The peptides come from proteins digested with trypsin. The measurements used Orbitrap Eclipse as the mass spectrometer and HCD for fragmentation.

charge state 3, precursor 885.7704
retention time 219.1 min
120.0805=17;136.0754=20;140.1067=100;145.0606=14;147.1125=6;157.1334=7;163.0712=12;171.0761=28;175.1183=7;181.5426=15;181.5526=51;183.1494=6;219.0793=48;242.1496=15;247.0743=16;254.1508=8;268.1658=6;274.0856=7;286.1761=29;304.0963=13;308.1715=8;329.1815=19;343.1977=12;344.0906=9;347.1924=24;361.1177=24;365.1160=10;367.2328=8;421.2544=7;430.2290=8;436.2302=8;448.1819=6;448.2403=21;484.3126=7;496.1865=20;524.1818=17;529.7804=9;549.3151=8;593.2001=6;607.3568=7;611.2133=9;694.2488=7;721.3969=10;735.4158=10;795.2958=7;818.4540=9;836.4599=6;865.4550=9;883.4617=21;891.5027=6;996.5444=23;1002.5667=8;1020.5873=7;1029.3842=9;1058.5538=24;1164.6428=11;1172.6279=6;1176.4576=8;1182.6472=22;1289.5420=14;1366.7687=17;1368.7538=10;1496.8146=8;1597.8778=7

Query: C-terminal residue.
S (serine).

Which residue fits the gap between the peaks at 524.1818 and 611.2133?
A difference of 87.0315 is observed; it matches serine (S), residue mass 87.0320.

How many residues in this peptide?
Its length is 24 residues.

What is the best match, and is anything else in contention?
DMGGYSTTTDFIK(prop)SVIGHLQTK(prop)GS
Chance of being right: 0.90

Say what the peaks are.
219.08 -> a2 | 286.18 -> internal TK(prop) | 347.19 -> y3 | 361.12 -> b4 | 996.54 -> y9 | 1182.65 -> y11 | 883.46 -> y8 | 448.24 -> y4 | 496.19 -> a5 | 136.08 -> immonium Y | 329.18 -> y3-H2O | 524.18 -> b5 | 1366.77 -> y12 | 120.08 -> immonium F | 247.07 -> b2 | 242.15 -> internal LQ | 1289.54 -> b12 | 145.06 -> y2-H2O | 304.10 -> b3 | 343.20 -> internal LQT | 163.07 -> y2 | 1164.64 -> y11-H2O | 1029.38 -> b10 | 865.46 -> y8-H2O | 611.21 -> b6 | 436.23 -> internal GHLQ | 308.17 -> internal IGH | 430.23 -> y4-H2O | 1176.46 -> b11 | 421.25 -> internal IGHL | 484.31 -> internal IK(prop)SV | 694.25 -> b7-H2O | 795.30 -> b8-H2O | 593.20 -> b6-H2O | 268.17 -> internal TK(prop)-H2O

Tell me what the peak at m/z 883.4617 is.
Peak m/z 883.4617 -> y8: the last 8 residues (GHLQTKGS), charge 1+.

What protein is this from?
Isocitrate dehydrogenase [NAD] subunit beta, mitochondrial (IDH3B, O43837, Homo sapiens), residues 362 to 385.